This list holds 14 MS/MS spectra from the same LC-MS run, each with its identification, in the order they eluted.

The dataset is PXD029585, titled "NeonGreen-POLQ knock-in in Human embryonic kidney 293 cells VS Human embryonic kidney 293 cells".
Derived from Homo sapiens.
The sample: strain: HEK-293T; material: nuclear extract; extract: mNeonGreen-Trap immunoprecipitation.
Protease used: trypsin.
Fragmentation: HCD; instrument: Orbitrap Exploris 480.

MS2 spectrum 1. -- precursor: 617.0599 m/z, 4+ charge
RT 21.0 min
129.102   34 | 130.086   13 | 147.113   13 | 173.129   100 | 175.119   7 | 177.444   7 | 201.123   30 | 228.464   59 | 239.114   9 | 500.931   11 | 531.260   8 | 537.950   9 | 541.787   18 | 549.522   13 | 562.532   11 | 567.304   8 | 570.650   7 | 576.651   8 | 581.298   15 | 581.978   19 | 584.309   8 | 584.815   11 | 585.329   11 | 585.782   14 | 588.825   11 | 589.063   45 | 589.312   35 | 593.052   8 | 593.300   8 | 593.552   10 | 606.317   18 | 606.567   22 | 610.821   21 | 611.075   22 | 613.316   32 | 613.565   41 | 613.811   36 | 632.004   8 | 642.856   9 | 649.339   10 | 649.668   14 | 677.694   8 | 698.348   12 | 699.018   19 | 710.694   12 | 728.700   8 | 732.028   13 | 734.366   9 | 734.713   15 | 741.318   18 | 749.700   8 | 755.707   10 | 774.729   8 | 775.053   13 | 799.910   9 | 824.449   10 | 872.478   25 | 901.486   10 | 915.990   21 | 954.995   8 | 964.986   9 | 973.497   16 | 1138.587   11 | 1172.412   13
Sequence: SLATM[Oxidation]DSPPHQKQPQRGEVSQK, high
Chemical formula: C102H169N33O36S; Theoretical neutral mass: 2464.2129 Da; Mass error: -1.0 ppm; Intensity explained: 33%; Bonds covered: 8 of 21; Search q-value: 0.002; Organism: Homo sapiens; Observed mass: 2464.210 Da
Annotated peaks: a2 = 173.129; y1-H2O = 129.102; b2 = 201.123; y15^2 = 872.478; y16^2 = 915.990; y15^3 = 581.978; y17^2 = 973.497; y17^3+i = 649.668; y1-NH3 = 130.086; y1 = 147.113; y19^3 = 732.028; y18^3 = 698.348; y10-H2O = 1138.587; y17^3 = 649.339; y20^3 = 755.707; y11^2 = 642.856; y17-NH3^2 = 964.986

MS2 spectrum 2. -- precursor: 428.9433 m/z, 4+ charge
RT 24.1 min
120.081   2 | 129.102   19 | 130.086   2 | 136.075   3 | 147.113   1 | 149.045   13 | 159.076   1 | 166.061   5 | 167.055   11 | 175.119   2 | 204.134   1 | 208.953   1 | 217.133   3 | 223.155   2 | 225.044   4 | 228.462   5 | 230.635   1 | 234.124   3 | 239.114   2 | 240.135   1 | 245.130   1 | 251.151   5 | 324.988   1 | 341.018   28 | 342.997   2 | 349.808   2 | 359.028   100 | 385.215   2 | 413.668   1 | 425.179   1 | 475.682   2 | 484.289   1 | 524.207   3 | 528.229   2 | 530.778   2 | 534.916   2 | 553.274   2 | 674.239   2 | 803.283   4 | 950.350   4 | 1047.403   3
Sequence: LHTGEKPYM[Oxidation]CTECGK, high
Chemical formula: C71H113N19O24S3; Theoretical neutral mass: 1711.7368 Da; Mass error: +4.3 ppm; Intensity explained: 18%; Bonds covered: 5 of 14; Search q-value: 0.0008; Organism: Homo sapiens; Observed mass: 1711.744 Da
Annotated peaks: y1-H2O = 129.102; b2 = 251.151; y8 = 950.350; y9 = 1047.403; y9^2 = 524.207; Imm-Y = 136.075; y1-NH3 = 130.086; a2 = 223.155; y8^2 = 475.682; y2 = 204.134; y1 = 147.113

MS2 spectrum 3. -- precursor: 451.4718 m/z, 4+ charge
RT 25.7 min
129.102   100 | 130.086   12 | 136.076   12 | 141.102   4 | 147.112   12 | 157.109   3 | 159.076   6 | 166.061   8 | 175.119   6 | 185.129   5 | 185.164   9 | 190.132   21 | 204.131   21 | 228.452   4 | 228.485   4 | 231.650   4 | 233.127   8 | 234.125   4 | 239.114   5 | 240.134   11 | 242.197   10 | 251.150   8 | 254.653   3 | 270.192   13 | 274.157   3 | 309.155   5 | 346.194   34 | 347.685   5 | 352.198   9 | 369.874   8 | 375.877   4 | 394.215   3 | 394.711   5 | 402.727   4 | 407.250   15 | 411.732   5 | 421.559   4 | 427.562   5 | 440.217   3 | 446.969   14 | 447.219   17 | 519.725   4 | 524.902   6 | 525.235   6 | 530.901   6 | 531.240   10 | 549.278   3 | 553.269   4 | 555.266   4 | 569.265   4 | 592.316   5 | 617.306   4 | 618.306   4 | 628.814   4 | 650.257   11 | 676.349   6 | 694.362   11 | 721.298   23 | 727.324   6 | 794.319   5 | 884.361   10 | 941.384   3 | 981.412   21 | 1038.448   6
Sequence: RIHTGEKPYVCPDCGK, very high
Chemical formula: C77H123N23O23S2; Theoretical neutral mass: 1801.8604 Da; Mass error: -1.3 ppm; Intensity explained: 51%; Bonds covered: 8 of 15; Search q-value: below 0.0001; Organism: Homo sapiens; Observed mass: 1801.858 Da
Annotated peaks: y1-H2O = 129.102; y7 = 721.298; y9 = 981.412; p-NH3^4 = 447.219; b3 = 407.250; p-H2O^4 = 446.969; b2 = 270.192; Imm-Y = 136.076; y1-NH3 = 130.086; y1 = 147.112; b6 = 694.362; a2 = 242.197; y8 = 884.361; int(IHT) = 352.198; b6-H2O = 676.349; b7^2 = 411.732; b6^2 = 347.685; b7-H2O^2 = 402.727; b4^2 = 254.653; b5-H2O^2 = 274.157

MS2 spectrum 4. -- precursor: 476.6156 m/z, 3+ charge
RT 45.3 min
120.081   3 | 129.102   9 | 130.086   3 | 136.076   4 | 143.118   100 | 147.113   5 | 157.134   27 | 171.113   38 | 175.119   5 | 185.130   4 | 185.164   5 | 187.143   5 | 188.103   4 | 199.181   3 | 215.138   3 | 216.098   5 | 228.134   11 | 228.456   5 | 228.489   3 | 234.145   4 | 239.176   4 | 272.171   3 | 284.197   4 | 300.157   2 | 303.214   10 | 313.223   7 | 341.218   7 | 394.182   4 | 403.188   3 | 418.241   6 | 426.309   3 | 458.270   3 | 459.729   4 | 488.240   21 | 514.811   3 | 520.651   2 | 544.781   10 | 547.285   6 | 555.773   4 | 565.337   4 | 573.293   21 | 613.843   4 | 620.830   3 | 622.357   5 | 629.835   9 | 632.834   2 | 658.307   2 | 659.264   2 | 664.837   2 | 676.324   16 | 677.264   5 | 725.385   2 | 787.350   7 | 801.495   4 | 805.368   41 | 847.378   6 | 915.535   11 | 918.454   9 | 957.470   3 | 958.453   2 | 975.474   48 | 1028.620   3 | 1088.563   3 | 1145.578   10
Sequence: AINTLNGLRLQSK, high
Chemical formula: C61H110N20O19; Theoretical neutral mass: 1426.8256 Da; Mass error: -0.4 ppm; Intensity explained: 15%; Bonds covered: 7 of 12; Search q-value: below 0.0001; Organism: Homo sapiens; Observed mass: 1426.825 Da
Annotated peaks: a2 = 157.134; y8 = 915.535; y1-H2O = 129.102; y11^2 = 622.357; y1 = 147.113; y7 = 801.495; y10^2 = 565.337; y11-NH3^2 = 613.843; b2 = 185.130; y2 = 234.145; y9^2 = 514.811; y9 = 1028.620; y1-NH3 = 130.086; y8^2 = 458.270
Probable second peptide in the scan: AVIGIGIEEEDRK/3 at m/z 476.93, with b2 = 171.113; b3 = 284.197; y2 = 303.214; b4 = 341.218; y3 = 418.241; y4 = 547.285; y5 = 676.324; y6 = 805.368; y7 = 918.454; y8 = 975.474; y9 = 1088.563; y10 = 1145.578

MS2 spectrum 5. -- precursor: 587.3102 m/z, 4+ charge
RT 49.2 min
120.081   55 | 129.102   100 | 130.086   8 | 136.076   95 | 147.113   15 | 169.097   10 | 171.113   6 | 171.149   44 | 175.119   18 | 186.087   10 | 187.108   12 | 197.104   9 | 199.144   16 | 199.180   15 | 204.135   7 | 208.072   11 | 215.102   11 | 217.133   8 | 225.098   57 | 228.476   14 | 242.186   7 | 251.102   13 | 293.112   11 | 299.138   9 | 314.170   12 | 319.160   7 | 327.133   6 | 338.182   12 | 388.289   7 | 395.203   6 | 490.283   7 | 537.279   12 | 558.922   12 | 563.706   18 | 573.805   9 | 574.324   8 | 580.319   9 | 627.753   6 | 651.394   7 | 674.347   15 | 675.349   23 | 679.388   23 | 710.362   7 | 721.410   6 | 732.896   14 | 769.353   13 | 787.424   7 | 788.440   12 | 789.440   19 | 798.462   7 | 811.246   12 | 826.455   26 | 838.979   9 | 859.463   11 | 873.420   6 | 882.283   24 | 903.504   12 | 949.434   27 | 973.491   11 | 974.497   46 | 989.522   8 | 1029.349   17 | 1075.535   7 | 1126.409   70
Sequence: VDYYEVLGVQRHASPEDIKK, high
Chemical formula: C105H164N28O33; Theoretical neutral mass: 2345.2016 Da; Mass error: +4.3 ppm; Intensity explained: 28%; Bonds covered: 7 of 19; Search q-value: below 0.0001; Organism: Homo sapiens; Observed mass: 2345.212 Da
Annotated peaks: y1-H2O = 129.102; Imm-Y = 136.076; y14^2 = 789.440; y1 = 147.113; y13^2 = 732.896; b6 = 769.353; a2 = 187.108; y16^2 = 903.504; b2 = 215.102; y15^2 = 838.979; y1-NH3 = 130.086; y3 = 388.289

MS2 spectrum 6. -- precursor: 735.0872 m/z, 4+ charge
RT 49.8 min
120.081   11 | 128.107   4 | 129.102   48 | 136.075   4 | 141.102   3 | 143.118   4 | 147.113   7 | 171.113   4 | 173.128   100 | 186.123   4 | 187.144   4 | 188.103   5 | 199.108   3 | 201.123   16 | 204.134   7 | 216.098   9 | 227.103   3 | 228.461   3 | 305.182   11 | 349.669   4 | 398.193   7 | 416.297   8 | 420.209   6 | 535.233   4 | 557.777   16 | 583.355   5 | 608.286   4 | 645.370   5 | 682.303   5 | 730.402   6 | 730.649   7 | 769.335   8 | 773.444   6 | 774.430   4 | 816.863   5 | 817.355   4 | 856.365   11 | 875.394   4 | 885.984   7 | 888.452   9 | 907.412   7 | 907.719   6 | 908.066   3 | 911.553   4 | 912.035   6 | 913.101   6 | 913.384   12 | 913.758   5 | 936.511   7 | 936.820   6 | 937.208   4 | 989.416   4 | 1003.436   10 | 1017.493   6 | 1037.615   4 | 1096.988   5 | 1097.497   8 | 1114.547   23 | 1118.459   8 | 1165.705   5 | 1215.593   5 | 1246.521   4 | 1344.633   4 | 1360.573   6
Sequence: SINTDTLSKETDSGKNQDFSSFDDTGK, very high
Chemical formula: C121H189N33O52; Theoretical neutral mass: 2936.3159 Da; Mass error: +1.3 ppm; Intensity explained: 56%; Bonds covered: 16 of 26; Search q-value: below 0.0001; Organism: Homo sapiens; Observed mass: 2936.320 Da
Annotated peaks: a2 = 173.128; y1-H2O = 129.102; b2 = 201.123; y8 = 856.365; y3 = 305.182; Imm-F = 120.081; y9 = 1003.436; int(NT) = 216.098; y10 = 1118.459; y20^2+i = 1097.497; y7 = 769.335; y1 = 147.113; y2 = 204.134; y12 = 1360.573; y4 = 420.209; y15^2 = 816.863; y20^2 = 1096.988; y6 = 682.303; int(NT-CO) = 188.103; y2-H2O = 186.123; y5 = 535.233; y11 = 1246.521; y18^2 = 989.416

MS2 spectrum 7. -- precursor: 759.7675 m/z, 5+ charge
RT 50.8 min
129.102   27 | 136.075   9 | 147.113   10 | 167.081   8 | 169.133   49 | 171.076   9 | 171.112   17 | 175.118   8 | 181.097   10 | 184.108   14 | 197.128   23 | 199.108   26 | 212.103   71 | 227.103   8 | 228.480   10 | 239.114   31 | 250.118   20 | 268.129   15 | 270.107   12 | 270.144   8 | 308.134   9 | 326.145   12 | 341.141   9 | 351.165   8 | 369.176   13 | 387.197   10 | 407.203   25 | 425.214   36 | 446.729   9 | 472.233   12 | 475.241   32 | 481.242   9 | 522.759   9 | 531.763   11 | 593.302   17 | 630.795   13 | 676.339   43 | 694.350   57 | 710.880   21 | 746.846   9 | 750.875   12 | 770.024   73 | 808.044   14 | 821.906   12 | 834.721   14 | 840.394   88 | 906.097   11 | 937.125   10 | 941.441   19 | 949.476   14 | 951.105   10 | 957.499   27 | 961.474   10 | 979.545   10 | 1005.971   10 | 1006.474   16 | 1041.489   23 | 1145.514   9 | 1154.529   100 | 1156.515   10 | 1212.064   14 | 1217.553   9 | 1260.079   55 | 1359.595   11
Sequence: THSVPATPTSTPVPNPEAESSSKEGELDARDLEMSK, high
Chemical formula: C158H256N44O62S; Theoretical neutral mass: 3793.7952 Da; Mass error: +1.5 ppm; Intensity explained: 75%; Bonds covered: 15 of 35; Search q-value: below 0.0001; Organism: Homo sapiens; Observed mass: 3793.801 Da
Annotated peaks: y21^2 = 1154.529; y23^3 = 840.394; y21^3 = 770.024; int(PN) = 212.103; b7 = 694.350; y23^2 = 1260.079; int(VP-CO) = 169.133; b7-H2O = 676.339; b4 = 425.214; y8^2 = 475.241; b2 = 239.114; y1-H2O = 129.102; int(TP) = 199.108; b4-H2O = 407.203; y19^2 = 1041.489; int(VP) = 197.128; y17^2 = 941.441; int(TP-CO) = 171.112; b6 = 593.302; y18^2+i = 1006.474; int(PN-CO) = 184.108; y8 = 949.476; y22^3 = 808.044; b3 = 326.145; b11-H2O^2 = 531.763; b10-H2O = 961.474; y18^2 = 1005.971; int(TP-H2O) = 181.097; b8-H2O^2 = 387.197; y1 = 147.113; b9^2 = 446.729; b3-H2O = 308.134; b10-H2O^2 = 481.242; y13^2 = 746.846; int(PE) = 227.103; int(PAT) = 270.144

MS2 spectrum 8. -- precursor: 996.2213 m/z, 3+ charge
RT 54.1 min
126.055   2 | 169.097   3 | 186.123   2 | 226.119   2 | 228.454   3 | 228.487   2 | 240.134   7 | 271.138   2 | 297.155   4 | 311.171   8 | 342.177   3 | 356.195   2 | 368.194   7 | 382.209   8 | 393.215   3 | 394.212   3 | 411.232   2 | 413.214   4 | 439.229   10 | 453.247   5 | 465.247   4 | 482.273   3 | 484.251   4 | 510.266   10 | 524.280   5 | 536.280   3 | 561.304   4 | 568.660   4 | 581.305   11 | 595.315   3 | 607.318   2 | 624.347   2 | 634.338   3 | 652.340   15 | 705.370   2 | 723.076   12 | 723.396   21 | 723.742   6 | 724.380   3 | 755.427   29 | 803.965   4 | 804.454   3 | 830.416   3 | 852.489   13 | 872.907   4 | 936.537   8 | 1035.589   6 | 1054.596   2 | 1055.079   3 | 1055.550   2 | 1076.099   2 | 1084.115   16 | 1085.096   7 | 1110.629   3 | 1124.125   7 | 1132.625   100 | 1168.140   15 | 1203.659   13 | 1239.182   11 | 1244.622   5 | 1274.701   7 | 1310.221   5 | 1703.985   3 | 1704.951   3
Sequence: GAPAAAAAAAPPPTPAPPPPPAPVAAAAPARAPR, high
Chemical formula: C136H216N40O36; Theoretical neutral mass: 2985.6301 Da; Mass error: +4.0 ppm; Intensity explained: 73%; Bonds covered: 14 of 33; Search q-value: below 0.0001; Organism: Homo sapiens; Observed mass: 2985.642 Da
Annotated peaks: y24^2 = 1132.625; y16^2 = 755.427; y23^2 = 1084.115; y25^2 = 1168.140; b9 = 652.340; y18^2 = 852.489; y26^2 = 1203.659; b8 = 581.305; y27^2 = 1239.182; b6 = 439.229; b7 = 510.266; int(PAAAA) = 382.209; y20^2 = 936.537; int(APAA) = 311.171; y24-NH3^2 = 1124.125; y28^2 = 1274.701; int(APA) = 240.134; b5 = 368.194; y22^2 = 1035.589; int(PAAAAA) = 453.247; y29^2 = 1310.221; y17^2 = 803.965; int(PPPTPA) = 561.304; b4 = 297.155; int(AP) = 169.097; b9-H2O = 634.338; y18 = 1703.985; a7 = 482.273; int(PPPT) = 393.215; a9 = 624.347; b3 = 226.119; a6 = 411.232; b10-H2O = 705.370

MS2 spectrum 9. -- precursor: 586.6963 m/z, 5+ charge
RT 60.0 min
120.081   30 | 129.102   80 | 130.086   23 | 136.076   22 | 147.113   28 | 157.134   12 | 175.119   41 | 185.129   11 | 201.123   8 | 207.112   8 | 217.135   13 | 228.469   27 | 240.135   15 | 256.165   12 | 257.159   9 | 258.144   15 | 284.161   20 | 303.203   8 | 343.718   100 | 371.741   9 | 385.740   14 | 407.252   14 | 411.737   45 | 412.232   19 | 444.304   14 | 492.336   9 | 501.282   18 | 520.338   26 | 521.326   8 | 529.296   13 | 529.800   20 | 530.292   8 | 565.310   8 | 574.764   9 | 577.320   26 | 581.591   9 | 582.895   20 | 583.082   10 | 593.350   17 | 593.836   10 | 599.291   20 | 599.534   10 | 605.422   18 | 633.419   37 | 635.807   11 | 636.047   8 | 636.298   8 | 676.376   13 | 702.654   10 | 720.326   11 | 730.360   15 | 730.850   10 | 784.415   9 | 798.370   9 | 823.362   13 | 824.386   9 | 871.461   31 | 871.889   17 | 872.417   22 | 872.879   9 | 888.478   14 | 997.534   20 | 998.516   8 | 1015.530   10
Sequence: RHILIHTGEKPFECDICDMRFIQK, high
Chemical formula: C129H205N37O35S3; Theoretical neutral mass: 2928.4561 Da; Mass error: -3.7 ppm; Intensity explained: 33%; Bonds covered: 9 of 23; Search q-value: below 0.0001; Organism: Homo sapiens; Observed mass: 2928.445 Da
Annotated peaks: y1-H2O = 129.102; y6^2 = 411.737; b5 = 633.419; Imm-F = 120.081; y1 = 147.113; b4 = 520.338; y1-NH3 = 130.086; a5 = 605.422; b10^2 = 593.350; y2-NH3 = 258.144; b6^2 = 385.740; b3 = 407.252; b9^2 = 529.296; y13^2 = 824.386; y2-H2O = 257.159

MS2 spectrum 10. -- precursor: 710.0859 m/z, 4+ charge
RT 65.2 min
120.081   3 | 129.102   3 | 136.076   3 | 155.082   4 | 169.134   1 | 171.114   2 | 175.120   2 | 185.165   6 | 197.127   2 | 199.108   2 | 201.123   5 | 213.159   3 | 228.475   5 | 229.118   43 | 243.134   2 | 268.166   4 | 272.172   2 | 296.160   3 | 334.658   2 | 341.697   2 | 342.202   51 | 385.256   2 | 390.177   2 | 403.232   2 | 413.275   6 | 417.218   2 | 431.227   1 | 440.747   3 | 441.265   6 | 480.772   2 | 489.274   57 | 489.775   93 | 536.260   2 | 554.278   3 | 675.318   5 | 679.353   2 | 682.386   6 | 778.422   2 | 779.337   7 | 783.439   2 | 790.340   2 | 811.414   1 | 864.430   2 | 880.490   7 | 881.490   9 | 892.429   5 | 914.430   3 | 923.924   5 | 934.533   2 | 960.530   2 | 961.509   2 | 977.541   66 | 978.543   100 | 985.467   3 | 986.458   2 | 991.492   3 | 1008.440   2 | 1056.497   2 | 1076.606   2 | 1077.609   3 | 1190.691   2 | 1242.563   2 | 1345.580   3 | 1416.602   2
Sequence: HVNGQDQIVPGLYACGEAACASVHGANR, high
Chemical formula: C118H185N39O39S2; Theoretical neutral mass: 2836.3133 Da; Mass error: +0.4 ppm; Intensity explained: 9%; Bonds covered: 15 of 27; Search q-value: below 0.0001; Organism: Homo sapiens; Observed mass: 2836.314 Da
Annotated peaks: b7 = 779.337; b8 = 892.429; y19^2 = 923.924; Imm-Y = 136.076; y9 = 914.430; b9 = 991.492; y5 = 554.278; y14 = 1345.580; y10 = 985.467; y11 = 1056.497; b5 = 536.260; y4 = 417.218; y13 = 1242.563; a8 = 864.430; y1 = 175.120; b7^2 = 390.177; y15 = 1416.602; y16^2 = 790.340; y8 = 811.414
Probable second peptide in the scan: VELVPPTPAEIPR/2 at m/z 709.41, with b2 = 229.118; y2 = 272.172; b3 = 342.202; y3 = 385.256; y6 = 682.386; y7 = 783.439; y8 = 880.490; y9 = 977.541; y10 = 1076.606

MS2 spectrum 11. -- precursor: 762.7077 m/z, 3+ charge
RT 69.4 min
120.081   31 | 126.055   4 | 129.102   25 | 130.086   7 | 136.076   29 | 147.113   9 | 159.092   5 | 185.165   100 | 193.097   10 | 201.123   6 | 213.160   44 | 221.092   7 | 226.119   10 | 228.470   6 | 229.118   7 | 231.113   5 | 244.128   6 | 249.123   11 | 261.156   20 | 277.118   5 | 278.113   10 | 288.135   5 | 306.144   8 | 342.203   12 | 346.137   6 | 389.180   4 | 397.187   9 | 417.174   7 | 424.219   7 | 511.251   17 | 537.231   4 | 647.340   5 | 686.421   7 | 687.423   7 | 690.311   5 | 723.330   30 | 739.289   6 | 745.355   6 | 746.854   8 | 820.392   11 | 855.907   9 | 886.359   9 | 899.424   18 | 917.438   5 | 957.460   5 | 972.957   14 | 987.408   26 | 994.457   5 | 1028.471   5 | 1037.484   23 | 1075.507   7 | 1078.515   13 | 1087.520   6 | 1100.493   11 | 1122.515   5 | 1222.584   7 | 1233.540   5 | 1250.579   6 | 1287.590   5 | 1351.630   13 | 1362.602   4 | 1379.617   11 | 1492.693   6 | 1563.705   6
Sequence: LVEFSAFLEQQRDPDSYNK, very high
Chemical formula: C102H152N26O34; Theoretical neutral mass: 2285.0964 Da; Mass error: +2.1 ppm; Intensity explained: 70%; Bonds covered: 15 of 18; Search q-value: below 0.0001; Organism: Homo sapiens; Observed mass: 2285.101 Da
Annotated peaks: a2 = 185.165; b2 = 213.160; Imm-F = 120.081; y6 = 723.330; Imm-Y = 136.076; y1-H2O = 129.102; y17^2 = 1037.484; y2 = 261.156; y15^2 = 899.424; y4 = 511.251; y16^2 = 972.957; b3 = 342.203; y13^2 = 820.392; y11 = 1379.617; int(EF-CO) = 249.123; y1 = 147.113; y14^2 = 855.907; y12^2 = 746.854; int(FSA) = 306.144; int(VE) = 229.118; y3 = 424.219; y1-NH3 = 130.086; y12 = 1492.693; y10 = 1250.579; int(VE-CO) = 201.123; y2-NH3 = 244.128; y8 = 994.457; y11^2 = 690.311; y17-H2O^2 = 1028.471; y9 = 1122.515; int(EF) = 277.118; y10-NH3 = 1233.540; b6 = 647.340; int(FSA-H2O) = 288.135; y11-NH3 = 1362.602
Probable second peptide in the scan: GYGFITFSDSECAK/2 at m/z 762.84, with b2 = 221.092; b3 = 278.113; y5 = 537.231; y7 = 739.289; y8 = 886.359; y9 = 987.408; y10 = 1100.493

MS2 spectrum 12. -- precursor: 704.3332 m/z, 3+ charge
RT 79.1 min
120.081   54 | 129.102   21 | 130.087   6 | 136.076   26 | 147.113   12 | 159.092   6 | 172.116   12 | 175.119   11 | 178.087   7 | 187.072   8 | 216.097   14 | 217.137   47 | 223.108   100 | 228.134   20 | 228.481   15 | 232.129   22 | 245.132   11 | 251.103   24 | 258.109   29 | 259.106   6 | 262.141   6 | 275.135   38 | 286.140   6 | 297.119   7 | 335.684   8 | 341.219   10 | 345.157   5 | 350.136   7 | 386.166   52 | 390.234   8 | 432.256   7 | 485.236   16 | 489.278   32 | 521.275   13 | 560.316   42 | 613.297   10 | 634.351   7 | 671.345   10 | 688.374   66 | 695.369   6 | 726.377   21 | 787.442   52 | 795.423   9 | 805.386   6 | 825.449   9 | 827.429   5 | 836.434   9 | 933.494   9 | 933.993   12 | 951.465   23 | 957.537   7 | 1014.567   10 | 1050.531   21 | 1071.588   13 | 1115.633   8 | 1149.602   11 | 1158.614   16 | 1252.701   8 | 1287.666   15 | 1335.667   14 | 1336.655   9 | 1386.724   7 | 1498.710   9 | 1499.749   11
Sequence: SYFSQYGEVVDCVIMKDK, very high
Chemical formula: C94H143N21O30S2; Theoretical neutral mass: 2109.9751 Da; Mass error: +1.3 ppm; Intensity explained: 34%; Bonds covered: 11 of 17; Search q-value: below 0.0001; Organism: Homo sapiens; Observed mass: 2109.978 Da
Annotated peaks: a2 = 223.108; Imm-F = 120.081; Imm-Y = 136.076; b2 = 251.103; y8 = 951.465; y9 = 1050.531; y1-H2O = 129.102; y12 = 1335.667; y4 = 521.275; y1 = 147.113; y10 = 1149.602; y7 = 836.434; y3 = 390.234; y5 = 634.351; int(YGE) = 350.136; y2 = 262.141; int(GEV) = 286.140; y14-NH3^2 = 805.386; y1-NH3 = 130.087

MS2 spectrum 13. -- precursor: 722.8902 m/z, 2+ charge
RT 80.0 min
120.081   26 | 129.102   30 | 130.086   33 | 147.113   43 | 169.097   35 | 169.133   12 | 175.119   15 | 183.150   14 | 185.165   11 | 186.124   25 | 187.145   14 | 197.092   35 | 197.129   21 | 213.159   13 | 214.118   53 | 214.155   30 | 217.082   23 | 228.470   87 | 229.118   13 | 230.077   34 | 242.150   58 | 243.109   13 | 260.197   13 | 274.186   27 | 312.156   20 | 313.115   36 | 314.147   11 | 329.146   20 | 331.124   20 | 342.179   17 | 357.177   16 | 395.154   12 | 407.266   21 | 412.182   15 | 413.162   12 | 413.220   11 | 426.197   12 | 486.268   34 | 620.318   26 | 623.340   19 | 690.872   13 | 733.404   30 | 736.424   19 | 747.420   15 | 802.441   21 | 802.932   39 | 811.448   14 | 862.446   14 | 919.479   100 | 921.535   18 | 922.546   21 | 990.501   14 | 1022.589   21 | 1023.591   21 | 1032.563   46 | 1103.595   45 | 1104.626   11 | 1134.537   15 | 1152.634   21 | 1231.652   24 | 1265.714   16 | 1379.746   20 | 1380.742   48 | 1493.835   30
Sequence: VNQAIWLLCTGAR, very high
Chemical formula: C64H105N19O17S; Theoretical neutral mass: 1443.7657 Da; Mass error: +0.1 ppm; Intensity explained: 28%; Bonds covered: 7 of 12; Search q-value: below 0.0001; Organism: Homo sapiens; Observed mass: 1443.766 Da
Annotated peaks: y8 = 919.479; b2 = 214.118; y9 = 1032.563; y10 = 1103.595; b2-NH3 = 197.092; y7 = 733.404; y6 = 620.318; a2 = 186.124; y11 = 1231.652; b8-NH3 = 921.535; b3 = 342.179; y1 = 175.119; int(NQA) = 314.147; b4 = 413.220
Probable second peptide in the scan: VNDTIQIDLETGKITDFIK/3 at m/z 721.72, with y1 = 147.113; y2 = 260.197; b3 = 329.146; y3 = 407.266; y5 = 623.340; y6 = 736.424; y9 = 1022.589; y12 = 1379.746

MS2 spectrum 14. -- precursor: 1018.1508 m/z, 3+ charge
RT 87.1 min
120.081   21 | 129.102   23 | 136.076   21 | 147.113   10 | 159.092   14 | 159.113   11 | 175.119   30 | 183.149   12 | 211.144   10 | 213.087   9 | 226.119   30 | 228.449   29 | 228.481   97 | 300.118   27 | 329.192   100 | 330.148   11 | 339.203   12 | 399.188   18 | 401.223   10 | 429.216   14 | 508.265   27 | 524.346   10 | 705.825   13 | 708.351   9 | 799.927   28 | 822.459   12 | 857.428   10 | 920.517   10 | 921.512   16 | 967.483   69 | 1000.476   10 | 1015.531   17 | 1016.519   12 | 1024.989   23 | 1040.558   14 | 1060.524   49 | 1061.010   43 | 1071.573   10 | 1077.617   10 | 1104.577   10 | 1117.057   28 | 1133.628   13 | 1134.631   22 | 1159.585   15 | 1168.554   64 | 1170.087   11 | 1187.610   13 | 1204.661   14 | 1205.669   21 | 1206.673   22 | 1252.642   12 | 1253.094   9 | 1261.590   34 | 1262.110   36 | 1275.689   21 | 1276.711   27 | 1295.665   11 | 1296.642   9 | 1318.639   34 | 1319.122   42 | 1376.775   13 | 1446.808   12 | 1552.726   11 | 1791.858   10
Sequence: ETSVNWCLADGYDLEILDGTRGTVDGPR, high
Chemical formula: C130H202N36O47S; Theoretical neutral mass: 3051.4244 Da; Mass error: +2.0 ppm; Intensity explained: 43%; Bonds covered: 12 of 27; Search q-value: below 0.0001; Organism: Homo sapiens; Observed mass: 3051.431 Da
Annotated peaks: y3 = 329.192; y18^2 = 967.483; y22^2 = 1168.554; y20^2 = 1060.524; y24^2 = 1318.639; y23^2 = 1261.590; y1 = 175.119; y15^2 = 799.927; y21^2 = 1117.057; b3-H2O = 300.118; y10^2 = 508.265; y19^2 = 1024.989; Imm-Y = 136.076; b4-H2O = 399.188; y10 = 1015.531; Imm-W = 159.092; y16^2 = 857.428; y23-NH3^2 = 1253.094; b2-H2O = 213.087